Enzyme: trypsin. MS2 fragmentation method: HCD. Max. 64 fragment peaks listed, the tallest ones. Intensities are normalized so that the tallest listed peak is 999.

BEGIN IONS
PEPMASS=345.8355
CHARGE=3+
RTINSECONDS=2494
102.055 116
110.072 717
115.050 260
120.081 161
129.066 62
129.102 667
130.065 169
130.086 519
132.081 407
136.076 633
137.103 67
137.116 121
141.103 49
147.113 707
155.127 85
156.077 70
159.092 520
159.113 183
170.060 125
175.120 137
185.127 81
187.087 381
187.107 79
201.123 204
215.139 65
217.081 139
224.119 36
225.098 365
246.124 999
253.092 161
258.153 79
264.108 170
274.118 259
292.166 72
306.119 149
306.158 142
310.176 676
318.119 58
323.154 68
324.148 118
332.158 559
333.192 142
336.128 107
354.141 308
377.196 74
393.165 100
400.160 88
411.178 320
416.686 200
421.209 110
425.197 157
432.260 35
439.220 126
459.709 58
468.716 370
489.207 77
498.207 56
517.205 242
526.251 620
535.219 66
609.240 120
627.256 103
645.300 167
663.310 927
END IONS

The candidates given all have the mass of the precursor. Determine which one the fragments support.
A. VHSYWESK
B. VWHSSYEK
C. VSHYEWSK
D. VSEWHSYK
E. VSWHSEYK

Answer: E
Ion matches (b and y): 2 for A, 4 for B, 4 for C, 5 for D and 9 for E.

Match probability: 0.99
Peak annotations:
147.113	y1
310.176	y2
439.220	y3
526.251	y4
663.310	y5
332.158	y5 2+
425.197	y6 2+
468.716	y7 2+
187.107	b2
129.102	y1-H2O
130.086	y1-NH3
292.166	y2-H2O
421.209	y3-H2O
645.300	y5-H2O
323.154	y5-H2O 2+
416.686	y6-NH3 2+
459.709	y7-H2O 2+
159.113	a2
217.081	int SE
225.098	int HS
246.124	int SW-CO
274.118	int SW
324.148	int WH
336.128	int HSE-H2O
354.141	int HSE
393.165	int SWH-H2O
411.178	int SWH
498.207	int SWHS
517.205	int HSEY
102.055	imm(E)
110.072	imm(H)
136.076	imm(Y)
159.092	imm(W)